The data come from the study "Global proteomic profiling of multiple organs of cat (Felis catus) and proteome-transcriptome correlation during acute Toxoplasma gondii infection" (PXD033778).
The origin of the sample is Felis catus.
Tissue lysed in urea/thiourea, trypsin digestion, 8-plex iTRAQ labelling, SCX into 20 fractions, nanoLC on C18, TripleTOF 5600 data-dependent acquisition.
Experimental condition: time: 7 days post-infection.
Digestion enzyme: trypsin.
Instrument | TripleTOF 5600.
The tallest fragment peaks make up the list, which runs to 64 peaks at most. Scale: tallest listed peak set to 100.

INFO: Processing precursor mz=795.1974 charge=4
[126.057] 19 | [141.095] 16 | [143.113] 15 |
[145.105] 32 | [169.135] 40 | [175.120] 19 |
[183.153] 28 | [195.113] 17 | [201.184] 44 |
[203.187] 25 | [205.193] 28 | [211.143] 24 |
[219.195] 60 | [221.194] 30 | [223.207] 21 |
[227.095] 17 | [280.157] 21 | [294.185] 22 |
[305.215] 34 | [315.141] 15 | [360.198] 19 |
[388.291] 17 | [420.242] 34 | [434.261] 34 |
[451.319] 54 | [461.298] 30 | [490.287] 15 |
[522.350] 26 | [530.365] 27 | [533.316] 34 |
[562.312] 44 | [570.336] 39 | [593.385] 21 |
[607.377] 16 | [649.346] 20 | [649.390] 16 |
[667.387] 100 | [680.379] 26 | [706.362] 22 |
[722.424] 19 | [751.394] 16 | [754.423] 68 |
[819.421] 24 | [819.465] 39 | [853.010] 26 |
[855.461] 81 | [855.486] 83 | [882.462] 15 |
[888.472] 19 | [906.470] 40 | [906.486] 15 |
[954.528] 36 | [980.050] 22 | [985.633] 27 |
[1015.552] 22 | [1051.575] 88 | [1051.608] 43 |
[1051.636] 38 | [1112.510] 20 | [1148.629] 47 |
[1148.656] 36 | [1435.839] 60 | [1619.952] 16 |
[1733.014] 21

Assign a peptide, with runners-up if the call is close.
(itraq8)-EQSGLSPK(itraq8)PSLPEAPPVTSPPLAGGR
Estimated confidence: secure, 99%

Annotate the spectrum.
175.120 (y1) | 305.215 (cleaved tag) | 360.198 (y4) | 434.261 (b1) | 562.312 (b2) | 570.336 (y6) | 649.346 (b3) | 667.387 (y7) | 706.362 (b4) | 754.423 (y8) | 819.465 (b5) | 855.461 (y9) | 888.472 (b6-H2O) | 906.486 (b6) | 954.528 (y10) | 980.050 (b13²⁺) | 1051.575 (y11) | 1148.629 (y12) | 1435.839 (b8) | 1619.952 (b10) | 1733.014 (b11)

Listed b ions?
b1, b2, b3, b4, b5, b6, b8, b10, b11 and b13.